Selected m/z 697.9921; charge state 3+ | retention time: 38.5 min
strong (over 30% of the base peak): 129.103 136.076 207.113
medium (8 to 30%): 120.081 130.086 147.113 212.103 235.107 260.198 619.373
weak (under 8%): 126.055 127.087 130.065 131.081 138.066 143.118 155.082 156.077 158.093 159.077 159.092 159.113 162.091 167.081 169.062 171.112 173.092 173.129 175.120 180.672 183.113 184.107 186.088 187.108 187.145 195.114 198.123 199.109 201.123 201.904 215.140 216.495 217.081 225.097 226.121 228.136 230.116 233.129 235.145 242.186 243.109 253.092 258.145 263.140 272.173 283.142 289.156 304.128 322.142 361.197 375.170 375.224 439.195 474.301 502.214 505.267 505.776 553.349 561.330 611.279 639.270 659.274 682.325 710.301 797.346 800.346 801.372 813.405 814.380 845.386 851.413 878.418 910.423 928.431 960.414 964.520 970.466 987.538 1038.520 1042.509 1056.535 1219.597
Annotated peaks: {"y1": 147.113, "y2": 260.198, "y3": 375.224, "y4": 474.301, "y5": 561.330, "y7": 813.405, "y8": 928.431, "y9": 1056.535, "y10": 1219.597, "b2": 235.107, "b3": 322.142, "y1-H2O": 129.103, "y1-NH3": 130.086, "y2-H2O": 242.186, "y8-H2O": 910.423, "y9-H2O": 1038.520, "b3-H2O": 304.128, "b4-H2O": 375.170, "a2": 207.113, "int(AS-CO)": 131.081, "int(AV-CO)": 143.118, "int(AS)": 159.077, "int(SV-CO)": 159.113, "int(AV)": 171.112, "int(SV)": 187.108, "int(ASA-H2O)": 212.103, "int(HS)": 225.097, "int(ASA)": 230.116, "int(DH)": 253.092, "int(SAV)": 258.145, "int(DHSV)": 439.195, "imm(Y)": 136.076}
Leading candidate: YASAVEDHYKDDHSVDIK
Reliability: confident
Modifications: none
Chemical formula: C91H134N24O33
Monoisotopic mass: 2090.9545 Da
Bond coverage: 11 of 17
Measured neutral mass: 2090.954 Da

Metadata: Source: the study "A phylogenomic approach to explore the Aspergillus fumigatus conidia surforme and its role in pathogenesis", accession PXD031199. Conditions of this sample: material: conidial surface peptides (trypsin shaving); medium: potato dextrose agar. The digesting enzyme was trypsin. Note that the instrument was Q Exactive HF.